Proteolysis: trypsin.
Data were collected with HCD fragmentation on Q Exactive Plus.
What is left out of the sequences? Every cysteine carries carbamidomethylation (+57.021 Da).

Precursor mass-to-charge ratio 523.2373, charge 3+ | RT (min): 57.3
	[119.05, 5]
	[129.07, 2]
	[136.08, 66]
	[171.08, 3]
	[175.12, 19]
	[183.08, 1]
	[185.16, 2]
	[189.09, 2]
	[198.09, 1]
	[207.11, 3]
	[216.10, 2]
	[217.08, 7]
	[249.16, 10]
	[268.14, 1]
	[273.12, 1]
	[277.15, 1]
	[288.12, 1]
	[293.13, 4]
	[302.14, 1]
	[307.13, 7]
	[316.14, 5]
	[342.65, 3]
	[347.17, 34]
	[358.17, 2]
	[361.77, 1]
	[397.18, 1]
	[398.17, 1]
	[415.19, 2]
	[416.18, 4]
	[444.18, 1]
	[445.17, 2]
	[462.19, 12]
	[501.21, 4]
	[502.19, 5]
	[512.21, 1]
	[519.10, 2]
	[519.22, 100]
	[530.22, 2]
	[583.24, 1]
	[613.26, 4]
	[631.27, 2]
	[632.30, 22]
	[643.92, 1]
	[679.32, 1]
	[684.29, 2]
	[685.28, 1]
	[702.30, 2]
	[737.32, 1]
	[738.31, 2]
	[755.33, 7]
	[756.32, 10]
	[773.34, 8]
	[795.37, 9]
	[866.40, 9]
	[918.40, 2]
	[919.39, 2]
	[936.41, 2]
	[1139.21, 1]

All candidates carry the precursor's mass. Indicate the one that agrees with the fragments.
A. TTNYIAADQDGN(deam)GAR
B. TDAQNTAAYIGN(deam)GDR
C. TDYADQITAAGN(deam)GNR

TDAQNTAAYIGN(deam)GDR, choice B.

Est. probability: 99%
Interpreted peaks: y1 (175.12) | y3 (347.17) | y4 (462.19) | y5 (519.22) | y6 (632.30) | y7 (795.37) | y8 (866.40) | b2 (217.08) | b3 (288.12) | b4 (416.18) | b5 (530.22) | b6 (631.27) | b7 (702.30) | b8 (773.34) | b9 (936.41) | y2-NH3 (273.12) | y4-NH3 (445.17) | y5-H2O (501.21) | y5-NH3 (502.19) | b4-H2O (398.17) | b5-H2O (512.21) | b6-H2O (613.26) | b7-H2O (684.29) | b7-NH3 (685.28) | b8-H2O (755.33) | b8-NH3 (756.32) | b9-H2O (918.40) | b9-NH3 (919.39) | a2 (189.09) | int(NT-H2O) (198.09) | int(NT) (216.10) | int(YI-CO) (249.16) | int(YI) (277.15) | int(NTAA) (358.17) | int(AQNT) (415.19) | imm. Y (136.08)